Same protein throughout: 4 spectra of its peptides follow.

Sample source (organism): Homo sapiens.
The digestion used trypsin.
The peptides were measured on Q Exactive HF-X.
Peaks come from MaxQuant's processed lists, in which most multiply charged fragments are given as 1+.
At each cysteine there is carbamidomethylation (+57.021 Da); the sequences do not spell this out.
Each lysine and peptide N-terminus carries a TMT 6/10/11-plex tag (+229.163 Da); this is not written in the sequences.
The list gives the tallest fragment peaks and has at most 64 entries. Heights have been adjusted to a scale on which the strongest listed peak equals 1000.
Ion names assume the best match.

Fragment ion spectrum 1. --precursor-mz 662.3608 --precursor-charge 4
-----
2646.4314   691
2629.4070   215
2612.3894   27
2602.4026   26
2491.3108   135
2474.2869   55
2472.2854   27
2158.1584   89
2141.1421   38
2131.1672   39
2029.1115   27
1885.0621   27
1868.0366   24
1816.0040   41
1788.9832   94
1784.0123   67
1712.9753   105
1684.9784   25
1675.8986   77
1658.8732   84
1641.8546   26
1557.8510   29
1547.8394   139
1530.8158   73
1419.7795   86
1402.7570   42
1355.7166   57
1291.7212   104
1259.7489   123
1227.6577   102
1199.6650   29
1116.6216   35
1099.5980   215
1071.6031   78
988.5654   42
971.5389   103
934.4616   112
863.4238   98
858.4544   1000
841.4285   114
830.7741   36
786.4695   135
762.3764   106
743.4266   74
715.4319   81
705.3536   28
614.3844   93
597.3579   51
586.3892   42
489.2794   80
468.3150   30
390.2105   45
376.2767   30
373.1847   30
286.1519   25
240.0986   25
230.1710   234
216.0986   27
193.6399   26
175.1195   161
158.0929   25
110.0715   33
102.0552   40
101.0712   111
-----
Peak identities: [(175.1195, "y1 +R"), (390.2105, "y3 +SQ"), (489.2794, "y4 +V"), (705.3536, "y6 +SE"), (762.3764, "y7 +G"), (863.4238, "y8 +T"), (934.4616, "y9 +A"), (1291.7212, "y10 +K"), (1419.7795, "y11 +Q"), (1547.8394, "y12 +Q"), (1675.8986, "y13 +Q"), (1788.9832, "y14 +I"), (193.6399, "b1(2+) +R"), (614.3844, "b3 +VE"), (743.4266, "b4 +E"), (858.4544, "b5 +D"), (971.5389, "b6 +I"), (1099.5980, "b7 +Q"), (1227.6577, "b8 +Q"), (1355.7166, "b9 +Q"), (1712.9753, "b10 +K"), (1784.0123, "b11 +A"), (1885.0621, "b12 +T"), (2029.1115, "b14 +GS"), (2158.1584, "b15 +E"), (158.0929, "y1-NH3"), (286.1519, "y2-NH3"), (373.1847, "y3-NH3"), (1402.7570, "y11-NH3"), (1530.8158, "y12-NH3"), (1658.8732, "y13-NH3"), (468.3150, "b2-NH3"), (597.3579, "b3-NH3"), (841.4285, "b5-NH3"), (1868.0366, "b12-NH3"), (2141.1421, "b15-NH3"), (586.3892, "a3"), (715.4319, "a4"), (1071.6031, "a7"), (1199.6650, "a8"), (1684.9784, "a10"), (2646.4314, "prec"), (216.0986, "internal SQ"), (101.0712, "imm. Q"), (102.0552, "imm. E"), (230.1710, "whole tag")]
Ranking:
1. RVEEDIQQQKATGSEVSQR	very high

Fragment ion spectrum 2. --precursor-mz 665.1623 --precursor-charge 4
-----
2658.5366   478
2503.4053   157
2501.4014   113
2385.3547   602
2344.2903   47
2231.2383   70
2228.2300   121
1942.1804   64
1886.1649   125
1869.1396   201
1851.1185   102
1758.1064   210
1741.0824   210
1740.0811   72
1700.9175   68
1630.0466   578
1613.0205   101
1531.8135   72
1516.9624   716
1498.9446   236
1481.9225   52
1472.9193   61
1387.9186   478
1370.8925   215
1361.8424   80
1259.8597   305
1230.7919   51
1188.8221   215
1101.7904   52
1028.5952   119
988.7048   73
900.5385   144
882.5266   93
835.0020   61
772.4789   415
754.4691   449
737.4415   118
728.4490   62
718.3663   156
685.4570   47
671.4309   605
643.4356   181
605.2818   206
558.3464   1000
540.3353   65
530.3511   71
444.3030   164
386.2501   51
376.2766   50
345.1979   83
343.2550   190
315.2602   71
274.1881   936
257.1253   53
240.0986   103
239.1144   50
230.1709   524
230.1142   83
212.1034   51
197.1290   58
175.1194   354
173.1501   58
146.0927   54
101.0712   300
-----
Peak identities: [(175.1194, "y1 +R"), (988.7048, "y4 +VKK"), (1101.7904, "y5 +I"), (1188.8221, "y6 +S"), (1259.8597, "y7 +A"), (1387.9186, "y8 +Q"), (1516.9624, "y9 +E"), (1630.0466, "y10 +L"), (1758.1064, "y11 +Q"), (1886.1649, "y12 +Q"), (343.2550, "b1 +I"), (444.3030, "b2 +T"), (558.3464, "b3 +N"), (671.4309, "b4 +L"), (772.4789, "b5 +T"), (900.5385, "b6 +Q"), (1028.5952, "b7 +Q"), (1370.8925, "y8-NH3"), (685.4570, "y8-H2O(2+)"), (1498.9446, "y9-H2O"), (1613.0205, "y10-NH3"), (1740.0811, "y11-H2O"), (1741.0824, "y11-NH3"), (1869.1396, "y12-NH3"), (540.3353, "b3-H2O"), (754.4691, "b5-H2O"), (882.5266, "b6-H2O"), (315.2602, "a1"), (530.3511, "a3"), (643.4356, "a4"), (212.1034, "internal TQ-H2O"), (230.1142, "internal TQ"), (257.1253, "internal QQ"), (101.0712, "imm. Q"), (230.1709, "whole tag")]
Ranking:
1. ITNLTQQLEQASIVKKR	very high

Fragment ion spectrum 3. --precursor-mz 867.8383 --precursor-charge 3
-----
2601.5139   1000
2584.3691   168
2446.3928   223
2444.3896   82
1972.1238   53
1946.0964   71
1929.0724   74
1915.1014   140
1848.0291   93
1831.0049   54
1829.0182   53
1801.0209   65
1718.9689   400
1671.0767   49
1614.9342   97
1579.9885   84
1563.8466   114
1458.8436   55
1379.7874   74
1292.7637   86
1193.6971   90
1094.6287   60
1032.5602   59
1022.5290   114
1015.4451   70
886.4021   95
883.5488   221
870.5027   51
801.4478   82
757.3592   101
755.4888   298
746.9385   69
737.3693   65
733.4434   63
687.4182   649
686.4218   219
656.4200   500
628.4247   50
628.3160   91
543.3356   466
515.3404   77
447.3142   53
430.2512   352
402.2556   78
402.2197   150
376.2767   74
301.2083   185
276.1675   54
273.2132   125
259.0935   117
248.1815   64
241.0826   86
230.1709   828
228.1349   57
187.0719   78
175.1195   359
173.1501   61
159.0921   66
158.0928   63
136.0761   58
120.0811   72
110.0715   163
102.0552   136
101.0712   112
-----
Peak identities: [(175.1195, "y1 +R"), (276.1675, "y2 +T"), (687.4182, "y6"), (1022.5290, "y9 +YGD"), (1379.7874, "y10 +K"), (746.9385, "y11(2+) +L"), (1718.9689, "y13 +PE"), (1946.0964, "y15 +VQ"), (301.2083, "b1 +A"), (430.2512, "b2 +E"), (543.3356, "b3 +L"), (656.4200, "b4 +I"), (755.4888, "b5 +V"), (883.5488, "b6 +Q"), (1579.9885, "b10"), (1915.1014, "b13 +YGD"), (1972.1238, "b14 +G"), (158.0928, "y1-NH3"), (1829.0182, "y14-H2O"), (1929.0724, "y15-NH3"), (273.2132, "a1"), (402.2556, "a2"), (515.3404, "a3"), (628.4247, "a4"), (2601.5139, "prec"), (228.1349, "internal VQ"), (101.0712, "imm. Q"), (102.0552, "imm. E"), (136.0761, "imm. Y"), (230.1709, "whole tag")]
Ranking:
1. AELIVQPELKYGDGIQLTR	very high

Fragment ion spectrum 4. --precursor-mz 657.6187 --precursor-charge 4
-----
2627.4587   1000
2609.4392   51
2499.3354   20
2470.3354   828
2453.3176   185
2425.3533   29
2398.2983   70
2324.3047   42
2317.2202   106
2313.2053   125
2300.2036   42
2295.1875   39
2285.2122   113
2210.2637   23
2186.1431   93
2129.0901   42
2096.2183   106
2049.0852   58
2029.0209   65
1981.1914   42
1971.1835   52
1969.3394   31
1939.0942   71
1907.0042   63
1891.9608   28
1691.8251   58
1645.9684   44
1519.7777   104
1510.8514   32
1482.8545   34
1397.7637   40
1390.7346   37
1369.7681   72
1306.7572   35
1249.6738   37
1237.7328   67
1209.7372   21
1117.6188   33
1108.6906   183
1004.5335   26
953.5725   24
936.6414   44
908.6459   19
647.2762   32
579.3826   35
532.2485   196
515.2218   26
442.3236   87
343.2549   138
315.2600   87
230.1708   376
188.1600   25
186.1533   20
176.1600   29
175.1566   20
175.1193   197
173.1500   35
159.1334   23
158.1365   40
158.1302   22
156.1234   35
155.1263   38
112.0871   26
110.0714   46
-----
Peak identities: [(175.1193, "y1 +R"), (532.2485, "y4 +NNE"), (647.2762, "y5 +D"), (1004.5335, "y6 +K"), (1117.6188, "y7 +L"), (1390.7346, "y9 +CI"), (1519.7777, "y10 +E"), (1691.8251, "y12 +GD"), (2049.0852, "y13 +K"), (2186.1431, "y14 +H"), (2285.2122, "y15 +V"), (343.2549, "b1 +I"), (442.3236, "b2 +V"), (579.3826, "b3 +H"), (936.6414, "b4 +K"), (1108.6906, "b6 +GD"), (1237.7328, "b7 +E"), (1397.7637, "b8 +C"), (1510.8514, "b9 +I"), (1981.1914, "b11 +LK"), (2096.2183, "b12 +D"), (2210.2637, "b13 +N"), (2324.3047, "b14 +N"), (515.2218, "y4-NH3"), (315.2600, "a1"), (908.6459, "a4"), (1209.7372, "a7"), (1369.7681, "a8"), (1482.8545, "a9"), (2627.4587, "prec"), (110.0714, "imm. H"), (112.0871, "imm. R-NH3"), (230.1708, "whole tag")]
Ranking:
1. IVHKGDECILKDNNER	very high

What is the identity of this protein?
Desmoplakin (DSP, P15924).